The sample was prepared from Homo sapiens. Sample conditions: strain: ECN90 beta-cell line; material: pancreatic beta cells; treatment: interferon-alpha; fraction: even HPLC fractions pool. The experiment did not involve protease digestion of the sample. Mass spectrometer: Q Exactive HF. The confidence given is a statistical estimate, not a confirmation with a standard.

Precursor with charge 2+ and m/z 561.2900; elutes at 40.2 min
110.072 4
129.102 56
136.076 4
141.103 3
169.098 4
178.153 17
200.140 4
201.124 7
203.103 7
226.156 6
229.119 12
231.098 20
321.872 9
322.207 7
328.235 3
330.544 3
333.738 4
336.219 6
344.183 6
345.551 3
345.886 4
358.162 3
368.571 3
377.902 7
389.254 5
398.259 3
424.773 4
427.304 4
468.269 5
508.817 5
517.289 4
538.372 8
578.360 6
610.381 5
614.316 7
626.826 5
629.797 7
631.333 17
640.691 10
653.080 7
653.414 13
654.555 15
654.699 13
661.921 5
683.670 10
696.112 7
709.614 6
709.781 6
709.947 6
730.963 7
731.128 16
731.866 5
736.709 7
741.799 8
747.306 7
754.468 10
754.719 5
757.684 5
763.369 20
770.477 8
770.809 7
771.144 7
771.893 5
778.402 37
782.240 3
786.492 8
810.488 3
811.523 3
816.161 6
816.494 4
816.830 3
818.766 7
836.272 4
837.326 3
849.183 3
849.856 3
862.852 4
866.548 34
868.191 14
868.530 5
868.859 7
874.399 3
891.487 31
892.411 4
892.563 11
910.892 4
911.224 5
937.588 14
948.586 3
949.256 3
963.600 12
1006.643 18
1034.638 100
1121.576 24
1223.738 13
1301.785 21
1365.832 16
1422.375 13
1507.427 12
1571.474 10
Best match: TEIFYHRGV (0.90)
Molecular formula: C52H76N14O14 | Theoretical neutral mass: 1120.5665 Da | Precursor error: -1.0 ppm | Intensity explained: 16% | Bonds covered: 4 of 8 | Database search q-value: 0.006 | Protein match: Sideroflexin-4 (SFXN4, Q6P4A7) | Neutral mass: 1120.565 Da
Ions assigned:
778.402: y6
891.487: y7
1121.576: p
231.098: b2
631.333: y5
203.103: a2
344.183: b3
468.269: y4
136.076: imm. Y
110.072: imm. H